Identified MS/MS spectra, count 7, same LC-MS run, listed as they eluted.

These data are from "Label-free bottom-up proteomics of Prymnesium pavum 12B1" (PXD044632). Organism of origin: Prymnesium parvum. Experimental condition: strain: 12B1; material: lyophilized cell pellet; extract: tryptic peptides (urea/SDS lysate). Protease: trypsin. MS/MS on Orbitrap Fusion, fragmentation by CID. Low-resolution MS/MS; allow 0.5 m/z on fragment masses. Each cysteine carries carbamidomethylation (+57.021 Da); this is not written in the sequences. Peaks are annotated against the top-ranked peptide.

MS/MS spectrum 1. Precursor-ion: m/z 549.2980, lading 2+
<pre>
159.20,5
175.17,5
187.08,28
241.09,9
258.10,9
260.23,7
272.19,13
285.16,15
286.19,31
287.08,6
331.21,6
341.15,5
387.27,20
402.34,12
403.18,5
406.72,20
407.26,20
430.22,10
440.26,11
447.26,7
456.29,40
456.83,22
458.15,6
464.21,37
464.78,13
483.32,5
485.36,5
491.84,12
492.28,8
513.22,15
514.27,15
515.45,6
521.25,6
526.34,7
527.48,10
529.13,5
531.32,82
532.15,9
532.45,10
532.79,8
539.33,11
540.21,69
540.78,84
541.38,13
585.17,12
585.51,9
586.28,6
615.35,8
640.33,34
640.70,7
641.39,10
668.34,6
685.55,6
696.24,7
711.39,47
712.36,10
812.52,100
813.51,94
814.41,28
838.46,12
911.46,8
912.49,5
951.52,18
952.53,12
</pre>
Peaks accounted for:
260.23	y(2) +LK
331.21	y(3) +A
402.34	y(4) +A
539.33	y(5) +H
640.33	y(6) +T
711.39	y(7) +A
812.52	y(8) +T
406.72	y(8)++
911.46	y(9) +V
456.29	y(9)++
491.84	y(10)++ +A
187.08	b(2) +DA
286.19	b(3) +V
387.27	b(4) +T
458.15	b(5) +A
696.24	b(7) +TH
838.46	b(9) +AA
951.52	b(10) +L
447.26	y(9)-H2O++
440.26	b(5)-H2O
159.20	a(2)
258.10	a(3)
430.22	a(5)
668.34	a(7)
540.78	p-H2O++
712.36	y(7) M+1
912.49	y(9) M+1
952.53	b(10) M+1
Call: DAVTATHAALK, near certain
Chemical formula: C47H80N14O16; Calculated mass: 1096.5877 Da; Bond coverage: 10 of 10; Source protein: Uncharacterized protein (AB1Y20_000244, A0AB34K4V7); Residues: 246-256; Organism: Prymnesium parvum; Measured neutral mass: 1096.581 Da

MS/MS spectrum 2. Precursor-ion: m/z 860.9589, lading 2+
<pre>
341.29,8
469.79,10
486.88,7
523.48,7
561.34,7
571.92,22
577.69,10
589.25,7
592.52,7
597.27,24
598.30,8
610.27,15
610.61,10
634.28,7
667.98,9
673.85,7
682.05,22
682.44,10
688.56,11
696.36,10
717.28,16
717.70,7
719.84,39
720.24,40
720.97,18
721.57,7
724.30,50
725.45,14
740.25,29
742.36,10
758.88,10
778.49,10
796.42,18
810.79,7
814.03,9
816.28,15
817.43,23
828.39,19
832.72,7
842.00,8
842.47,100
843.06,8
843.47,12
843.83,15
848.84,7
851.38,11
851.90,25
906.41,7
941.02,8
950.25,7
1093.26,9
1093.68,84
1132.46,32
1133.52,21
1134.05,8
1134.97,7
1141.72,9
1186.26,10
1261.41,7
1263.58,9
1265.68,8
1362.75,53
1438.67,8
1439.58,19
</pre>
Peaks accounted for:
796.42	y(8)
1093.68	y(11) +PVT
1265.68	y(13) +AT
1362.75	y(14) +P
682.05	y(14)++
717.70	y(15)++ +A
725.45	b(8)
523.48	y(5)-H2O
778.49	y(8)-H2O
341.29	b(4)-H2O
851.90	p-H2O++
Call: VSTAPATPVTPASTPPAR, very likely
Chemical formula: C75H125N21O25; Calculated mass: 1719.9155 Da; Bond coverage: 6 of 17; Source protein: cGMP-dependent protein kinase (AB1Y20_009593, A0AB34K668); Residues: 305-322; Organism: Prymnesium parvum; Measured neutral mass: 1719.903 Da

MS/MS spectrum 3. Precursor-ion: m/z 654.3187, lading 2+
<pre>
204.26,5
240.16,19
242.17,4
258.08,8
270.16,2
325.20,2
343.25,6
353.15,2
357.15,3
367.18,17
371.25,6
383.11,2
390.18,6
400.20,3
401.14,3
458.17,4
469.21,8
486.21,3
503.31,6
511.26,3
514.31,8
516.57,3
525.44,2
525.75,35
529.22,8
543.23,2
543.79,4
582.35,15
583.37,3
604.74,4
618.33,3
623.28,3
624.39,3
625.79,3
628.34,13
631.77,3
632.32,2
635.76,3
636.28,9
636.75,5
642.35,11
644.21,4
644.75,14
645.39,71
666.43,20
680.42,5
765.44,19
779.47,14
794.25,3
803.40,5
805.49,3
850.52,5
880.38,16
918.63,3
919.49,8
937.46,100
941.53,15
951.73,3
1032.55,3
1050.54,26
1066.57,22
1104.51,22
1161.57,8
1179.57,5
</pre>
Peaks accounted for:
204.26	y(2) +GK
367.18	y(3) +Y
514.31	y(4) +F
628.34	y(5) +N
765.44	y(6) +H
880.38	y(7) +D
937.46	y(8) +G
469.21	y(8)++
1050.54	y(9) +L
525.75	y(9)++
582.35	y(10)++ +I
258.08	b(3) +GSI
371.25	b(4) +L
543.23	b(6) +GD
680.42	b(7) +H
941.53	b(9) +NF
1104.51	b(10) +Y
1161.57	b(11) +G
919.49	y(8)-H2O
1032.55	y(9)-H2O
240.16	b(3)-H2O
353.15	b(4)-H2O
343.25	a(4)
400.20	a(5)
645.39	p-H2O++
Call: GSILGDHNFYGK, near certain
Chemical formula: C59H86N16O18; Calculated mass: 1306.6306 Da; Bond coverage: 10 of 11; Source protein: methylmalonate-semialdehyde dehydrogenase (CoA acylating) (AB1Y20_006034, A0AB34J4L3); Residues: 488-499; Organism: Prymnesium parvum; Measured neutral mass: 1306.623 Da

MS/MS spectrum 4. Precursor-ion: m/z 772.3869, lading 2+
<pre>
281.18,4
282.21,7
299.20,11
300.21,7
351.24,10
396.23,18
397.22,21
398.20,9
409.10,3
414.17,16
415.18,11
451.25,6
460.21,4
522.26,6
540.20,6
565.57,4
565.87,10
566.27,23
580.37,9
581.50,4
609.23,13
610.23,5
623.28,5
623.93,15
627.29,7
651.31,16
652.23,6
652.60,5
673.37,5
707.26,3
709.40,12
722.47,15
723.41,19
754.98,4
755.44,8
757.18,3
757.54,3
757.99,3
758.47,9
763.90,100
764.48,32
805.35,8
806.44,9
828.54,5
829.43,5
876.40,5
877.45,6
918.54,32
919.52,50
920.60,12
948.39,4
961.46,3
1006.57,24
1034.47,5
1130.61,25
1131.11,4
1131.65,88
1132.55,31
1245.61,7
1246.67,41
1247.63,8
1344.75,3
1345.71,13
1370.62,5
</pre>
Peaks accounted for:
451.25	y(3) +YIR
580.37	y(4) +E
651.31	y(5) +A
722.47	y(6) +A
918.54	y(8) +PV
1130.61	y(10) +PD
566.27	y(10)++
1245.61	y(11) +D
623.28	y(11)++
1344.75	y(12) +V
299.20	b(3) +QAV
414.17	b(4) +D
723.41	b(7) +PDP
281.18	b(3)-H2O
282.21	b(3)-NH3
396.23	b(4)-H2O
397.22	b(4)-NH3
609.23	b(6)-NH3
805.35	b(8)-NH3
876.40	b(9)-NH3
581.50	y(4) M+1
610.23	b(6)-NH3 M+1
652.23	y(5) M+1
Call: QAVDPDPVAAEYIR, near certain
Chemical formula: C68H106N18O23; Calculated mass: 1542.7678 Da; Bond coverage: 9 of 13; Source protein: 5'-nucleotidase (AB1Y20_008254, A0AB34IWM6); Residues: 370-383; Organism: Prymnesium parvum; Measured neutral mass: 1542.759 Da

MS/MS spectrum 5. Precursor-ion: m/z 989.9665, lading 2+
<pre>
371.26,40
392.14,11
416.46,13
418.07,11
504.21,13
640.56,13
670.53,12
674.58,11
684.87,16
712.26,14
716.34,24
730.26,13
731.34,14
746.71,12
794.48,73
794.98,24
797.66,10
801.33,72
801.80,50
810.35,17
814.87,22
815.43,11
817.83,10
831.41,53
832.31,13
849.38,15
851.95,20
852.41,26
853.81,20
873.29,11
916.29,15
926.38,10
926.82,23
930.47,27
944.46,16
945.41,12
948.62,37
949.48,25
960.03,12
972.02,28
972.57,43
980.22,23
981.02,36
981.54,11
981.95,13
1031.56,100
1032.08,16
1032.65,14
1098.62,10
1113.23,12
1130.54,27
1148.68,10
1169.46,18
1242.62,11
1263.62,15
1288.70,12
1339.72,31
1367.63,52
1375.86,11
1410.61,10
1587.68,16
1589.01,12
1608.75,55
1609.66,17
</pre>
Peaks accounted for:
716.34	y(6)
831.41	y(7) +D
944.46	y(8) +I
1031.56	y(9) +S
1288.70	y(12) +GTV
1587.68	y(15) +PDS
794.48	y(15)++
851.95	y(16)++ +D
392.14	b(3) +LYD
849.38	b(8)
948.62	b(9) +V
1148.68	b(11) +SI
1263.62	b(12) +D
730.26	b(7)-H2O
930.47	b(9)-H2O
1130.54	y(10) or b(11)-H2O
981.02	p-H2O++
832.31	y(7) M+1
945.41	y(8) M+1
949.48	b(9) M+1
Call: LYDPDSGTVSIDGQDIQR, near certain
Chemical formula: C83H131N23O33; Calculated mass: 1977.9280 Da; Bond coverage: 8 of 17; Source protein: ATP-dependent transporter ycf16 (AB1Y20_011641, A0AB34IKD3); Residues: 475-492; Organism: Prymnesium parvum; Measured neutral mass: 1977.918 Da

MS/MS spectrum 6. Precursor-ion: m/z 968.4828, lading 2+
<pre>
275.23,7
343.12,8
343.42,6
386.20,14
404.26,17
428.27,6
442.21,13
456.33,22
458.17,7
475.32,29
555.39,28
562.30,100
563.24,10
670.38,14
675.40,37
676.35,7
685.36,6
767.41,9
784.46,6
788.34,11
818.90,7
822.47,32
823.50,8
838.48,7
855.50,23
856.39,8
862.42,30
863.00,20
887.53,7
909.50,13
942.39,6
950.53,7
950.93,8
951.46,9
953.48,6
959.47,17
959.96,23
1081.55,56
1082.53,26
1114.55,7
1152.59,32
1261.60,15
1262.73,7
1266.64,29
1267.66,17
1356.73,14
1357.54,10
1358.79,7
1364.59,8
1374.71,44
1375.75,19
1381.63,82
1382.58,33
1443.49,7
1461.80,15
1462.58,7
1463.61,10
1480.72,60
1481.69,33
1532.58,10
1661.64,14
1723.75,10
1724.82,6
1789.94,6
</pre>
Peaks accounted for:
275.23	y(2) +QK
404.26	y(3) +E
475.32	y(4) +A
562.30	y(5) +S
675.40	y(6) +L
822.47	y(7) +F
909.50	y(8) +S
1081.55	y(10) +DG
1152.59	y(11) +A
1266.64	y(12) +N
1381.63	y(13) +D
1480.72	y(14) +V
818.90	y(16)++ +GV
1723.75	y(17) +S
862.42	y(17)++
456.33	b(5)
555.39	b(6) +V
670.38	b(7) +D
784.46	b(8) +N
855.50	b(9) +A
1114.55	b(12) +DGS
1261.60	b(13) +F
1374.71	b(14) +L
1461.80	b(15) +S
1789.94	b(18) +AEQ
386.20	y(3)-H2O
458.17	y(4)-NH3
1364.59	y(13)-NH3
1463.61	y(14)-NH3
767.41	b(8)-NH3
838.48	b(9)-NH3
953.48	b(10)-NH3
1356.73	b(14)-H2O
428.27	a(5)
959.47	p-H2O++
563.24	y(5) M+1
676.35	y(6) M+1
823.50	y(7) M+1
856.39	b(9) M+1
1082.53	y(10) M+1
1262.73	b(13) M+1
1267.66	y(12) M+1
1357.54	b(14)-H2O M+1
1375.75	b(14) M+1
1382.58	y(13) M+1
1481.69	y(14) M+1
1724.82	y(17) M+1
Call: VISGVVDNADGSFLSAEQK, near certain
Chemical formula: C83H134N22O31; Calculated mass: 1934.9585 Da; Bond coverage: 15 of 18; Source protein: Ferredoxin (AB1Y20_004818, A0AB34IZD3); Residues: 297-315; Organism: Prymnesium parvum; Measured neutral mass: 1934.951 Da

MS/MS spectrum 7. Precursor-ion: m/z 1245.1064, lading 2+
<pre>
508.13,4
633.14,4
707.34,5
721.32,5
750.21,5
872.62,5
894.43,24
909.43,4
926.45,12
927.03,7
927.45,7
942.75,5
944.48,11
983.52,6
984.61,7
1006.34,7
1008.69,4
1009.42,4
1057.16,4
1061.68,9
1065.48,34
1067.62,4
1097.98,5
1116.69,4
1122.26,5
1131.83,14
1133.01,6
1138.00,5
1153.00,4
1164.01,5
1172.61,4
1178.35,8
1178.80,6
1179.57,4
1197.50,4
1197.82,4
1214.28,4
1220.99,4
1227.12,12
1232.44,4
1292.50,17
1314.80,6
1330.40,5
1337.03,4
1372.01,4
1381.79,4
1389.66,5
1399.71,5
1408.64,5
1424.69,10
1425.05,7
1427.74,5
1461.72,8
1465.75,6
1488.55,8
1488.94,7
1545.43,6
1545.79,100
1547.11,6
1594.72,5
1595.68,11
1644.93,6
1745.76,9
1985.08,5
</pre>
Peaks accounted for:
508.13	y(4)
894.43	y(7) +PCE
1065.48	y(9) +GN
1178.35	y(10) +I
1292.50	y(11) +N
1488.55	y(13) +PV
1545.79	y(14) +G
1644.93	y(15) +V
1745.76	y(16) +T
944.48	b(8)
1197.50	b(11) +GPV
1424.69	b(13) +NI
1595.68	b(15) +GN
1985.08	y(18)-H2O
926.45	b(8)-H2O
983.52	b(9)-H2O
984.61	b(9)-NH3
Call: LMNQEQTVGPVNIGNPCEFTIK, very likely
Chemical formula: C107H173N29O35S2; Calculated mass: 2488.2090 Da; Bond coverage: 9 of 21; Source protein: NAD-dependent epimerase/dehydratase domain-containing protein (AB1Y20_006443, A0AB34J0P3); Residues: 234-255; Organism: Prymnesium parvum; Measured neutral mass: 2488.198 Da